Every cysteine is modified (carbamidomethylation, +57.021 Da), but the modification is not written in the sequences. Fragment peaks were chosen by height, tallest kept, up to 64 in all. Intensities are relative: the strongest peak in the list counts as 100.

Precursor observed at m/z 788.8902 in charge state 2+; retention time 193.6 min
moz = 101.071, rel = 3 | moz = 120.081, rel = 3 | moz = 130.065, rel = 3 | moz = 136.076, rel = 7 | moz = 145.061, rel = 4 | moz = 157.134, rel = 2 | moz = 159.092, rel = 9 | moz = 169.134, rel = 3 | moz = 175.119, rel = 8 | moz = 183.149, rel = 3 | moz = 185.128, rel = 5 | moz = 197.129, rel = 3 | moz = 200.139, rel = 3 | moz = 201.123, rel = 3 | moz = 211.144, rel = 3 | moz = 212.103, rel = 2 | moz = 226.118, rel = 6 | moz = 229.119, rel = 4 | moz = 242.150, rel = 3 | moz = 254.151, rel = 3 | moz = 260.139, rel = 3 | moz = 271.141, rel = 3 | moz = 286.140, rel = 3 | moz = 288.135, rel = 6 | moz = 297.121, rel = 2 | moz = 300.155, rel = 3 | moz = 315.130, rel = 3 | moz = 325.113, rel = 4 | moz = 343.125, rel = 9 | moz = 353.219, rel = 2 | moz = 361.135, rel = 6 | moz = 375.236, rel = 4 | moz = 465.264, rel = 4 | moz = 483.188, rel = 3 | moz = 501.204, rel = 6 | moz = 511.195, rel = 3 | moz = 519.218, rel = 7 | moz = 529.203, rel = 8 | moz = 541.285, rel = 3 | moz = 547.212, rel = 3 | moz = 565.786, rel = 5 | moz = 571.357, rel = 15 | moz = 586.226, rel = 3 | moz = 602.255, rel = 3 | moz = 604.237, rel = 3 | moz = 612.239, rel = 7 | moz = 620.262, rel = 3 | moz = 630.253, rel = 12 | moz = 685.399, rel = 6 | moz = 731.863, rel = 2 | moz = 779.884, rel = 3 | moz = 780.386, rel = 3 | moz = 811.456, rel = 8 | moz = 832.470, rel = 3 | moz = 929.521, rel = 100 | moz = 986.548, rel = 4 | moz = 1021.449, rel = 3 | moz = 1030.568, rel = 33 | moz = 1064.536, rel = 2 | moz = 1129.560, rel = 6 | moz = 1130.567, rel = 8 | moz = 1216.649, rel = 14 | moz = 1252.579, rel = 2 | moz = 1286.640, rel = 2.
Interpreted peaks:
mz,ion
175.119,y1 +R
375.236,y3 +TV
571.357,y5 +PV
685.399,y6 +N
832.470,y7 +F
929.521,y8 +P
465.264,y8^2
1030.568,y9 +T
1216.649,y10 +W
361.135,b4
547.212,b5 +W
343.125,b4-H2O
529.203,b5-H2O
630.253,b6-H2O
519.218,a5
779.884,precursor-H2O^2
780.386,precursor-NH3^2
169.134,int(PV-CO)
197.129,int(PV)
201.123,int(VT)
212.103,int(NP)
260.139,int(TW-CO)
288.135,int(TW)
120.081,imm. F
159.092,imm. W
Peptide: SN[Deamidated]GTWTPFNPVTVR, high
Monoisotopic mass: 1575.7682 Da
Precursor mass error: -1.5 ppm
Backbone bonds with an ion: 8 of 13
Protein match: Programmed cell death protein 6 (PDCD6, O75340)
Neutral mass: 1575.766 Da
Order not shown by the fragments: S1-T4, P10-V11, T12-V13

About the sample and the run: Source organism: Homo sapiens. Ion dissociation was performed by HCD.